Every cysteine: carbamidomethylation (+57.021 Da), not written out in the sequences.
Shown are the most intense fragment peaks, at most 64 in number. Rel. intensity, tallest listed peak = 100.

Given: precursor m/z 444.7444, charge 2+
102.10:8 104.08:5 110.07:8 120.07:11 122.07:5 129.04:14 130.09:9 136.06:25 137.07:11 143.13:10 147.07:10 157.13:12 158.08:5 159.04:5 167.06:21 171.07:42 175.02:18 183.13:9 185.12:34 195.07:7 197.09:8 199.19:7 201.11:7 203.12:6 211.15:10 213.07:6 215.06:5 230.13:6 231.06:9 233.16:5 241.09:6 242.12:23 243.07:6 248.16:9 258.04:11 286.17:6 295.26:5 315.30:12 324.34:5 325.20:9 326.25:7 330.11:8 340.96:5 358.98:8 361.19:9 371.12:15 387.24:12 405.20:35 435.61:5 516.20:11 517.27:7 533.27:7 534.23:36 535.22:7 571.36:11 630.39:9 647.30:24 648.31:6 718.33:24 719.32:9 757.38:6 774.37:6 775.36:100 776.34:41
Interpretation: IGALEGYR(+10.01) [99%]
Matched intensity: 57%
Backbone bonds with an ion: 6 of 7
Source protein: Asparagine--tRNA ligase, cytoplasmic (NARS1, O43776)
Organism: Homo sapiens
Precursor neutral mass: 887.474 Da
Residues the ladder does not order: G6-Y7
Marked peaks:
136.06	imm(Y)
143.13	a2
167.06	y1-H2O
171.07	b2
185.12	y1
242.12	b3
324.34	y5^2
330.11	y2-H2O
387.24	y3-H2O
405.20	y3
516.20	y4-H2O
534.23	y4
535.22	y4 M+1
647.30	y5
648.31	y5 M+1
718.33	y6
719.32	y6 M+1
757.38	y7-H2O
775.36	y7
776.34	y7 M+1

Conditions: Taxonomy: Homo sapiens. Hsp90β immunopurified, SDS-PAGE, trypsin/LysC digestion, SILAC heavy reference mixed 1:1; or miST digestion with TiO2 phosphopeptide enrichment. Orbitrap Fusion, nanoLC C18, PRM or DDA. The spectra were recorded on Orbitrap Fusion. Fragment m/z values are accurate only to about 0.5.